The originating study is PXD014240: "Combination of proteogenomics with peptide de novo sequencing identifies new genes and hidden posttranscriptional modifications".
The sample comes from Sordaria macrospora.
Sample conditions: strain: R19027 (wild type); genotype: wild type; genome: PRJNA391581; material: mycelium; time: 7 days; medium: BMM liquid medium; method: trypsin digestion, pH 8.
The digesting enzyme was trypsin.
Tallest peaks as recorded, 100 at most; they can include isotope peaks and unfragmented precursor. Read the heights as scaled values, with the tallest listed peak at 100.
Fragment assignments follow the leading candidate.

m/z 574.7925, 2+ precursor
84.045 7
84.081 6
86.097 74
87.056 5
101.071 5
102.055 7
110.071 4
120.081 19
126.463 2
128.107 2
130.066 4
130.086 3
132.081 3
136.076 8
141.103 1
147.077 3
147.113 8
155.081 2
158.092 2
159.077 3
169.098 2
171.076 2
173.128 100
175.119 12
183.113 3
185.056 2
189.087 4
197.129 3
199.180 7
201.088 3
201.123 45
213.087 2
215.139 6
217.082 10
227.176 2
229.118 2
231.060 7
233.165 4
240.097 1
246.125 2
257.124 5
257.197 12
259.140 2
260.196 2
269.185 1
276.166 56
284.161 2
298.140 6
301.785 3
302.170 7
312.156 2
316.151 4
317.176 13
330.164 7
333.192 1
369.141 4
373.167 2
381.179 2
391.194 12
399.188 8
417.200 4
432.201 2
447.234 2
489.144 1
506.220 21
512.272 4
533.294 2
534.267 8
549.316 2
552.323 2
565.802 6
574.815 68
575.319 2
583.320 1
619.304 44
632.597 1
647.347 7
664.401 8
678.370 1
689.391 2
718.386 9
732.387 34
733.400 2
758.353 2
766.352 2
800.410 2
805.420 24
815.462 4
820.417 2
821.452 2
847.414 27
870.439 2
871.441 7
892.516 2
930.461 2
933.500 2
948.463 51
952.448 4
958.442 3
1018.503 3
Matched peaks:
  175.119 y1 +R
  276.166 y2 +T
  391.194 y3 +D
  506.220 y4 +D
  619.304 y5 +L
  732.387 y6 +L
  847.414 y7 +D
  948.463 y8 +T
  201.123 b2 +SL
  302.170 b3 +T
  417.200 b4 +D
  158.092 y1-NH3
  259.140 y2-NH3
  183.113 b2-H2O
  284.161 b3-H2O
  399.188 b4-H2O
  512.272 b5-H2O
  173.128 a2
  189.087 internal TD-CO
  197.129 internal LT-H2O
  199.180 internal LL-CO
  215.139 internal LT
  217.082 internal TD
  227.176 internal LL
  229.118 internal DL
  231.060 internal DD
  312.156 internal LTD-H2O
  330.164 internal LTD
  86.097 L/I immonium
Sequences that fit:
1. SLTDLLDDTR | 99%
Formula: C47H81N13O20
Theoretical neutral mass: 1147.5721 Da
Bond coverage: 8 of 9
Taxon: Sordaria macrospora
Termini: one end was not made by the enzyme
Order taken from the database: S1-L2